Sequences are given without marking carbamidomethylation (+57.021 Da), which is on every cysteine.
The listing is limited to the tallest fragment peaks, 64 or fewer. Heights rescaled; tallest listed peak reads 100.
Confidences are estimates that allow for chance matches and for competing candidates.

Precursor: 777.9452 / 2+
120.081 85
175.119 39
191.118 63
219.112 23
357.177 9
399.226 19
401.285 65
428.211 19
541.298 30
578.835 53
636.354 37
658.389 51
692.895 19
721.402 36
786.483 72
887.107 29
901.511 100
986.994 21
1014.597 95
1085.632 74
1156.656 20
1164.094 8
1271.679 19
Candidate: LGLDAALDKAADLLR
Probability: 99%
Calculated monoisotopic mass: 1553.8777 Da | Precursor error: -1.2 ppm | Share of listed intensity explained: 75% | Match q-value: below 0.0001 | From protein: NADH-quinone oxidoreductase subunit G (nuoG, Q88FH2) | Residues: 290-304 | Organism: Pseudomonas putida | Stretches of unproven order: A10-D12
Peak identities: 175.119 y(1)+; 357.177 int. GLDA; 399.226 b(4)+; 401.285 y(3)+; 541.298 b(6)+; 578.835 y(11)++; 636.354 y(12)++; 658.389 y(6)+; 692.895 y(13)++; 721.402 y(14)++; 786.483 y(7)+; 901.511 y(8)+; 1014.597 y(9)+; 1085.632 y(10)+; 1156.656 y(11)+; 1271.679 y(12)+

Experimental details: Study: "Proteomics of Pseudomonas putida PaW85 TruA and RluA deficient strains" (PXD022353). Taxonomy: Pseudomonas putida KT2440. Conditions of this sample: strain: PaW85 (KT2440 isogenic); material: whole cells; genotype: wild type; medium: M9 glucose + casamino acids; time: mid-log phase. The peptides result from digestion with trypsin. Analysis was carried out on LTQ Orbitrap XL.